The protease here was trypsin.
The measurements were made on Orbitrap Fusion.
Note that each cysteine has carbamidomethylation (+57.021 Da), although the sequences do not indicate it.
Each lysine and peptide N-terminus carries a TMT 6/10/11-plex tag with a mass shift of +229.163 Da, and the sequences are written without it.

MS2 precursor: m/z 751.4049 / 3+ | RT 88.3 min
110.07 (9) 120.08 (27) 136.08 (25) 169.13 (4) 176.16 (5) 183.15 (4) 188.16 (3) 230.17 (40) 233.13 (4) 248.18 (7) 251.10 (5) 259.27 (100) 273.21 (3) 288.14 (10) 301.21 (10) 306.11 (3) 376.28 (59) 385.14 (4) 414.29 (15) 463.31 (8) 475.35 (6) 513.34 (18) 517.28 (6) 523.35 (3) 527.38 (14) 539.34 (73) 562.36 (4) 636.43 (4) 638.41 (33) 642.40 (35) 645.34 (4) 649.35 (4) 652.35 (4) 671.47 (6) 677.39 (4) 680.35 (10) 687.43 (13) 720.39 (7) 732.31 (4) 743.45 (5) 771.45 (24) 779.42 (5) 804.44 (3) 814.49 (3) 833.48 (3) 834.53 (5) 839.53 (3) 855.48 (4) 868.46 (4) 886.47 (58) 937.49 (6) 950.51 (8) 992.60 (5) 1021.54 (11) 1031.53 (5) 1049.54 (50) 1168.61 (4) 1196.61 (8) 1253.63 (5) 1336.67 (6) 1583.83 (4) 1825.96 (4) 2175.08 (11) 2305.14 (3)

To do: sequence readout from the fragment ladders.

The 3+ precursor at m/z 751.4049 corresponds to a neutral mass of 2251.193 Da.

y series, C-terminal residue first, counted from water plus a proton (19.018):
y1 376.28: +357.26 = K(+229.16)
y2 539.34: +163.06 = Y
y3 638.41: +99.07 = V
Beyond the last y ion, up to the whole peptide (MH+): 1613.79 = a stretch of undetermined residues

b-ion ladder, read starting at the N-terminus, from a single proton (1.007):
b1 301.21: +300.20 = A with the terminal +229.16
b2 414.29: +113.08 = L/I
b3 527.38: +113.09 = L/I
b4 642.40: +115.02 = D
b5 771.45: +129.05 = E
b6 886.47: +115.02 = a gap consistent with D
b7 1049.54: +163.07 = Y
b8 1196.61: +147.07 = F
b9 1253.63: +57.02 = G

Given the precursor mass, the b ion at 1253.63 and the y ion at 638.41 break bonds that are 361.17 apart: a stretch of undetermined residues

Putting the steps together: ALLDE[gap 115.02]YFG[gap 361.17]VYK. This is not a full sequence. Each L may be isoleucine.

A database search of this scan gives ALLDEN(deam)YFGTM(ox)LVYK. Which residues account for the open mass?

- N(deam): calculated 115.027, observed 115.02
- TM(ox)L: calculated 361.167, observed 361.17
Its calculated mass is 2251.185 Da, and the precursor gives 2251.193.

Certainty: 99%
What each peak is: 376.28 (y1), 539.34 (y2), 638.41 (y3), 301.21 (b1), 414.29 (b2), 527.38 (b3), 642.40 (b4), 771.45 (b5), 886.47 (b6), 1049.54 (b7), 1196.61 (b8), 1253.63 (b9), 834.53 (y5-64), 992.60 (y7-64), 868.46 (b6-18), 1031.53 (b7-18), 1336.67 (b10-18), 273.21 (a1), 743.45 (a5), 1021.54 (a7), 1168.61 (a8), 306.11 (int GTM(ox)), 120.08 (imm(F)), 136.08 (imm(Y)), 230.17 (whole tag)